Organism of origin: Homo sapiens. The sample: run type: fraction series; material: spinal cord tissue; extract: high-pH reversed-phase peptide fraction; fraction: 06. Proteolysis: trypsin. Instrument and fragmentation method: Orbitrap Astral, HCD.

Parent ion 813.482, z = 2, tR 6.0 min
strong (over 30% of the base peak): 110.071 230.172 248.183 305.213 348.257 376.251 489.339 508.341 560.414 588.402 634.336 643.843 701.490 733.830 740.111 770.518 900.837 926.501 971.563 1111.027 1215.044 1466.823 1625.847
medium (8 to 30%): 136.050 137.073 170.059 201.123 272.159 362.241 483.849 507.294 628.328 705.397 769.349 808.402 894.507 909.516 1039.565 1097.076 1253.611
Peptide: (+304.21)-AIVIC(+57.02)GAEGK(+304.21) 99%
Mods: a TMTpro tag on the N-terminus, carbamidomethylation on C5 and a TMTpro tag on K10 | Formula: C59[13C]14H126N14[15N]4O20S | Matched intensity: 32% | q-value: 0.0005 | Precursor neutral mass: 1624.949 Da | Order not shown by the fragments: C5-E8, G9-K10
Marked peaks:
305.213	whole tag
348.257	a1
376.251	b1
489.339	b2
508.341	y2
560.414	a3
588.402	b3
701.490	b4
971.563	b7-18